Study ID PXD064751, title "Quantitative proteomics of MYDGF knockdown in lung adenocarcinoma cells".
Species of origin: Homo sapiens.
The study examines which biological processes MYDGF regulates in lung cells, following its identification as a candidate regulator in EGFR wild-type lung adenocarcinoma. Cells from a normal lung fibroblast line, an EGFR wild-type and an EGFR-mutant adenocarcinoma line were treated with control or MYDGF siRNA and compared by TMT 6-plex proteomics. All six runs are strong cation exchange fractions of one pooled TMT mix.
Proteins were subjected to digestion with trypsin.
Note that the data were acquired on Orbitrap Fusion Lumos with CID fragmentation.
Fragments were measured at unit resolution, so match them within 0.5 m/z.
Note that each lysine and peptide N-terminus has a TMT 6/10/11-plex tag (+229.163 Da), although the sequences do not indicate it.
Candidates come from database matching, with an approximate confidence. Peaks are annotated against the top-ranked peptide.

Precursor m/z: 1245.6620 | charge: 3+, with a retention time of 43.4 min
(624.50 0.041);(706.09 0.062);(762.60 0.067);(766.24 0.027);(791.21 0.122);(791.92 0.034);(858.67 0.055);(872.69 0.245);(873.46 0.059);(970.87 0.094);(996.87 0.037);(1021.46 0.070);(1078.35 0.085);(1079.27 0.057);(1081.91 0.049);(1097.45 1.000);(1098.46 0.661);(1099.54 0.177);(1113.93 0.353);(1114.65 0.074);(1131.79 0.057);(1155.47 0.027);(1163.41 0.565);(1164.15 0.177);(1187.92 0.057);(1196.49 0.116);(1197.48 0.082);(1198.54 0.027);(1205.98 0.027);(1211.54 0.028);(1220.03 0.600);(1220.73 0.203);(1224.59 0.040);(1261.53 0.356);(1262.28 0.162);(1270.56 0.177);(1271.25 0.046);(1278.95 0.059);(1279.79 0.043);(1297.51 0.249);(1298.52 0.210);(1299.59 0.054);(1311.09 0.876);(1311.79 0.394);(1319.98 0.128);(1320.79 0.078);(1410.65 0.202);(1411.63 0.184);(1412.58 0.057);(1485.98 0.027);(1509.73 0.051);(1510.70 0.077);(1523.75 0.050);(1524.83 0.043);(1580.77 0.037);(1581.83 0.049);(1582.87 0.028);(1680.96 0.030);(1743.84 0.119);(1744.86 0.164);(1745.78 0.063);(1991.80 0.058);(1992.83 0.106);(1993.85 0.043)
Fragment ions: 766.24 (y6); 1097.45 (y9); 1196.49 (y10); 1297.51 (y11); 1509.73 (y13); 1991.80 (y18); 624.50 (b7^2+); 1523.75 (b9); 762.60 (b9^2+); 1743.84 (b11); 872.69 (b11^2+); 970.87 (b13^2+); 1021.46 (b14^2+); 1113.93 (b16^2+); 1220.03 (b18^2+); 1270.56 (b19^2+); 1319.98 (b20^2+); 1271.25 (y23-H2O^2+); 791.21 (y14^2+ or b10^2+); 1078.35 (b15^2+ or y19^2+); 1163.41 (y21^2+ or b17^2+); 1261.53 (b19-H2O^2+ or b19-NH3^2+); 1311.09 (b20-NH3^2+ or b20-H2O^2+); 1410.65 (y12 or b8); 1098.46 (y9 13C); 1197.48 (y10 13C); 1298.52 (y11 13C); 1524.83 (b9 13C)
Likeliest peptide: M(ox)KEIAEAYLGYPVTNAVITVPAYFNDSQR - 99%
Chemical formula: C164[13C]8H266N38[15N]2O50S
Share of listed intensity explained: 70%
Cleavages seen: 10 of 28
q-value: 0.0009
Protein's organism: Homo sapiens
Observed mass: 3733.964 Da
Order taken from the database: M1-A7, Y8-L9, G10-Y11, P12-V13, N15-A16, V17-I18, P21-Y23, F24-R29